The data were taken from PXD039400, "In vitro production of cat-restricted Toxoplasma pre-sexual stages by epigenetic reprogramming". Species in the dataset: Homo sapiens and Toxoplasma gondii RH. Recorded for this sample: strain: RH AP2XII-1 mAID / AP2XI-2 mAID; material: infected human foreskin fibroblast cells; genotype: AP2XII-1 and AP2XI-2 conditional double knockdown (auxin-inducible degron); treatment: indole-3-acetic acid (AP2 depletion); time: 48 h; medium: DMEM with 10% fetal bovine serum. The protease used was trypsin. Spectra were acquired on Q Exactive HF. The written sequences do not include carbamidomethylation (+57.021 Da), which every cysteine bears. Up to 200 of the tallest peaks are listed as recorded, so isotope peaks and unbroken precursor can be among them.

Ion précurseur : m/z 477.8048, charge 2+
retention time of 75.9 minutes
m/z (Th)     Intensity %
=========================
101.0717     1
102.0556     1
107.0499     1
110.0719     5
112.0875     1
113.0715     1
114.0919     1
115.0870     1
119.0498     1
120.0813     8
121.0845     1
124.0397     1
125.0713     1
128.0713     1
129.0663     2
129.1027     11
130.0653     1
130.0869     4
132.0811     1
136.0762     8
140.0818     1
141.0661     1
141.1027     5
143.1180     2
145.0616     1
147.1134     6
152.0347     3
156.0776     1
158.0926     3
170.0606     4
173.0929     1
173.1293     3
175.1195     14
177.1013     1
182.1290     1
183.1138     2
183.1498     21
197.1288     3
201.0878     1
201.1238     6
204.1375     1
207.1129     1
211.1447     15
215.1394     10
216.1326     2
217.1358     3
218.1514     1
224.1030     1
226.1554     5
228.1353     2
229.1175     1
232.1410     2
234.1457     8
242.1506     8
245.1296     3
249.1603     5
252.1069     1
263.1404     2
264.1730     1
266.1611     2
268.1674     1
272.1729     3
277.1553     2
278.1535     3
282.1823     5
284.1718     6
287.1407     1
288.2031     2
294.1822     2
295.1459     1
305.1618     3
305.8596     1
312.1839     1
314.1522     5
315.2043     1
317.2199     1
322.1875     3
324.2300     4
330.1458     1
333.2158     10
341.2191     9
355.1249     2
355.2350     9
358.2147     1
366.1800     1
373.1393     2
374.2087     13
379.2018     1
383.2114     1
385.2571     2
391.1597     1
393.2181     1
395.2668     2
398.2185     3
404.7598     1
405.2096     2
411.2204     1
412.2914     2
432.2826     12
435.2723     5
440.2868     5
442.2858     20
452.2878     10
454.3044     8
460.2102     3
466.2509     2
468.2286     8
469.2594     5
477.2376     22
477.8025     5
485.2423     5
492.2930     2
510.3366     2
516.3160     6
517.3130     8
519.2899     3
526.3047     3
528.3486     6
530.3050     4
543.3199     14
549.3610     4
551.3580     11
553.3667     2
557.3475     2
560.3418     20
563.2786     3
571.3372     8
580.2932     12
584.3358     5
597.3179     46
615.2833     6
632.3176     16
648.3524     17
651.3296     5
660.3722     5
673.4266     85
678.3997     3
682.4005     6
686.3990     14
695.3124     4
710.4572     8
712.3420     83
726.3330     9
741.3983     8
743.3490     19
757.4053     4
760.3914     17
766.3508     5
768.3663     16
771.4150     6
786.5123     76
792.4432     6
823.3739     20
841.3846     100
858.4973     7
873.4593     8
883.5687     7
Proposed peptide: APLLQVVSK (prob. 99%)
PTMs: none; Monoisotopic mass: 953.5910 Da; Precursor mass error: +4.3 ppm; Share of listed intensity explained: 31%; Cleavages seen: 8 of 8; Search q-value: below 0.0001; From protein: Ribosome biogenesis protein NOP53 (BN1205_049460, B9QNX5); Residues: 86-94; Precursor neutral mass: 953.595 Da
Peak annotations: 147.1134 -> y1, 234.1457 -> y2, 333.2158 -> y3, 432.2826 -> y4, 560.3418 -> y5, 673.4266 -> y6, 786.5123 -> y7, 883.5687 -> y8, 442.2858 -> y8++, 282.1823 -> b3, 395.2668 -> b4, 129.1027 -> y1-H2O, 130.0869 -> y1-NH3, 216.1326 -> y2-H2O, 315.2043 -> y3-H2O, 543.3199 -> y5-NH3, 264.1730 -> b3-H2O, 141.1027 -> a2, 477.8025 -> p++, 324.2300 -> PLL internal, 341.2191 -> LQV internal, 355.2350 -> LLQ internal, 440.2868 -> LQVV internal, 452.2878 -> PLLQ internal, 454.3044 -> LLQV internal, 551.3580 -> PLLQV internal, 101.0717 -> imm. Q